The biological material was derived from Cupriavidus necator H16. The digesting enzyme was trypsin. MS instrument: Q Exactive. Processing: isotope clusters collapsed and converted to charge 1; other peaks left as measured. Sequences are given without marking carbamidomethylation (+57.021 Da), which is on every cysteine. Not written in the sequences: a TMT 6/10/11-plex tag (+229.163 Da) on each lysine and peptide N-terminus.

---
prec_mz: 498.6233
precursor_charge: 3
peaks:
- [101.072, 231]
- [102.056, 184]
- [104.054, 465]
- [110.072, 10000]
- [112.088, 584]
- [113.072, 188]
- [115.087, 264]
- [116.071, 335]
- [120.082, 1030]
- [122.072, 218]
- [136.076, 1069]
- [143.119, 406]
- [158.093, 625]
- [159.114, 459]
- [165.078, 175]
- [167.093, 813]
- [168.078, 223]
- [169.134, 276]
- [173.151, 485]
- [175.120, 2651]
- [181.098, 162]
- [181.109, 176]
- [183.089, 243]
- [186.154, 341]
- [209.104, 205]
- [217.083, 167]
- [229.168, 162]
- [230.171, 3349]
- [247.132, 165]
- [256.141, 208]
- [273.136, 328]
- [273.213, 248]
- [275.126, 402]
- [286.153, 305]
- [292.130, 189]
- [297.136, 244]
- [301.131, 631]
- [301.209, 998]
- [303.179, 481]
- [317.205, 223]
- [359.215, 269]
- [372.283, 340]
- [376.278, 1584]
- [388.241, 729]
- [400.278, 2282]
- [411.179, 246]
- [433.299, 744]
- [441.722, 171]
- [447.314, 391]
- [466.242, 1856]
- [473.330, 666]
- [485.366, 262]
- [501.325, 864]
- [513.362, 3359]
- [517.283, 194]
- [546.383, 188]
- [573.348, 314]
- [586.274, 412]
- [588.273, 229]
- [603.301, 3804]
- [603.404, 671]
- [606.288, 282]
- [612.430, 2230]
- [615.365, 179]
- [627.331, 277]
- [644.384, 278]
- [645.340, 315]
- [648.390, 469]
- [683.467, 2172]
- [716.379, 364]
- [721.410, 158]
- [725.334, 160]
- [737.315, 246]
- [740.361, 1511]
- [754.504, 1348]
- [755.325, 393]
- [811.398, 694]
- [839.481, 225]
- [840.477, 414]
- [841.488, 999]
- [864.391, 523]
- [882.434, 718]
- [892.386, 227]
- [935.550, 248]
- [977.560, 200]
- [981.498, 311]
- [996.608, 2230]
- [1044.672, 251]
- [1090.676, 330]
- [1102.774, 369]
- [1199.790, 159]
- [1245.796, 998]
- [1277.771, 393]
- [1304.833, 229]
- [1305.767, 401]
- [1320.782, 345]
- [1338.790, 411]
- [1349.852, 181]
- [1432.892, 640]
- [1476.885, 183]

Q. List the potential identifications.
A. AVLVAAHHYQR (0.99)

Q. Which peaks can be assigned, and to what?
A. 101.072 imm Q, 110.072 imm H, 112.088 imm R-17, 136.076 imm Y, 158.093 y1-17, 175.120 y1, 181.109 internal AH-28, 209.104 internal AH, 230.171 tag ion, 247.132 internal HH-28, 273.136 internal HY-28, 273.213 a1, 275.126 internal HH, 286.153 y2-17, 292.130 internal YQ, 301.131 internal HY, 301.209 b1, 303.179 y2, 372.283 a2, 400.278 b2, 441.722 y7^2, 466.242 y3, 485.366 a3, 513.362 b3, 586.274 y4-17, 603.301 y4, 612.430 b4, 683.467 b5, 740.361 y5, 754.504 b6, 811.398 y6, 882.434 y7, 981.498 y8

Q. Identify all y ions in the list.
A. y1, y2, y3, y4, y5, y6, y7 and y8.

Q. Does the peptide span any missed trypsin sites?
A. None present.

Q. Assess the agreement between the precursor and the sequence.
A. Calculated m/z 498.6228 implies an error of +1.0 ppm.